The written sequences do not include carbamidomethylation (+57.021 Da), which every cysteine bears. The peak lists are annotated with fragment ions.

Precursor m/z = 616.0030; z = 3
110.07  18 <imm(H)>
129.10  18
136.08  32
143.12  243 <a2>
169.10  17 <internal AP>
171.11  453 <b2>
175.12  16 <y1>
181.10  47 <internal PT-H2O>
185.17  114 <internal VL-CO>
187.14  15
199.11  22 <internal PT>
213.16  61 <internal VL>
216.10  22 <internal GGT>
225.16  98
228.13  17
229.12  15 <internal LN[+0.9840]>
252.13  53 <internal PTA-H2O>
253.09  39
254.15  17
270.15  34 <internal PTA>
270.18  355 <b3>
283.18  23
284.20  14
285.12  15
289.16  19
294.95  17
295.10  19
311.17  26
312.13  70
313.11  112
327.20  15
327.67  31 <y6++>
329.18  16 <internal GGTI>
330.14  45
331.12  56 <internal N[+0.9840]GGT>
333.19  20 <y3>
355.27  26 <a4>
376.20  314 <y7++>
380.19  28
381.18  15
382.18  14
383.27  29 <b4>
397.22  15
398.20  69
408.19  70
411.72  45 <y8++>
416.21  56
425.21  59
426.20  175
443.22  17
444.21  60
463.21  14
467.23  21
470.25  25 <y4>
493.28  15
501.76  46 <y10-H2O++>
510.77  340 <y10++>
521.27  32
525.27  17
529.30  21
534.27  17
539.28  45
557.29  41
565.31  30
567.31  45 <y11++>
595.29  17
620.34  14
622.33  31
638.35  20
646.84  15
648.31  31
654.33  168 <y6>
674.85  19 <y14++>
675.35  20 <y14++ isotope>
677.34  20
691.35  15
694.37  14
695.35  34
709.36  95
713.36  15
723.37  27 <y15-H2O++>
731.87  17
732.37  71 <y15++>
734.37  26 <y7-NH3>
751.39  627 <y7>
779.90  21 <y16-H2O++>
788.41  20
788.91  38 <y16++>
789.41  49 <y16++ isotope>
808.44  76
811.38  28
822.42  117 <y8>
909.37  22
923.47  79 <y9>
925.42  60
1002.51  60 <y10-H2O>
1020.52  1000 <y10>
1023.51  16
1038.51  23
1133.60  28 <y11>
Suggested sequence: AVVLN[+0.9840]GGTIPTAPPSHTGR, probable
Modifications: deamidation on N5 | Formula: C80H132N24O26 | Theoretical neutral mass: 1844.9745 Da | Mass error: +6.9 ppm | Neutral mass: 1844.987 Da

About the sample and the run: The sample derives from Homo sapiens. Tandem mass spectra were obtained by HCD.